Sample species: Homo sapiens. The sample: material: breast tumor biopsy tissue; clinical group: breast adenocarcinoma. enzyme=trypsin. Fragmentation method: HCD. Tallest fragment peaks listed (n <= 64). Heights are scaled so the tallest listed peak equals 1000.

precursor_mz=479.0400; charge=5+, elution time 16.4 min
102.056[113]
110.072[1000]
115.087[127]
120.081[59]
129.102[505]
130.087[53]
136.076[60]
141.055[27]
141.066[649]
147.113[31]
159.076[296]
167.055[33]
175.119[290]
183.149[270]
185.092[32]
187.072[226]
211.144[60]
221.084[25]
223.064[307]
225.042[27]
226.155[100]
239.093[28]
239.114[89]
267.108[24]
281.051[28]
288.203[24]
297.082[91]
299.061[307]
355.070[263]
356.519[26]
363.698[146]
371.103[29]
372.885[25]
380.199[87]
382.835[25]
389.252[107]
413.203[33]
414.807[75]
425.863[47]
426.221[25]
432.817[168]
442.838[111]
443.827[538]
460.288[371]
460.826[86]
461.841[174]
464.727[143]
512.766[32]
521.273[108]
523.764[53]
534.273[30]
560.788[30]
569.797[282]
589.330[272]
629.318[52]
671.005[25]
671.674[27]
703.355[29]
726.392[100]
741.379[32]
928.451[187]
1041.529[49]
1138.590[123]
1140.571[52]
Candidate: ADPPKTHMTHHPISDHEATLR (0.99)
Formula: C102H159N33O32S
Precursor error: +3.6 ppm
Backbone bonds with an ion: 12 of 20
Stretches of unproven order: A1-D2, K5-H11, S14-D15
Fragment assignments: 102.056 is imm. E; 110.072 is imm. H; 159.076 is a2+; 175.119 is y1+; 183.149 is internal-PI-CO; 187.072 is b2+; 211.144 is internal-PI; 226.155 is internal-PK; 239.114 is internal-TH; 267.108 is internal-HE; 288.203 is y2+; 363.698 is y6++; 380.199 is y10+++; 389.252 is y3+; 413.203 is internal-PISD; 460.288 is y4+; 464.727 is y8++; 512.766 is y9-NH3++; 521.273 is y9++; 560.788 is y10-H2O++; 569.797 is y10++; 589.330 is y5+; 629.318 is y11-H2O++; 671.005 is y17+++; 703.355 is y18+++; 726.392 is y6+; 928.451 is y8+; 1041.529 is y9+; 1138.590 is y10+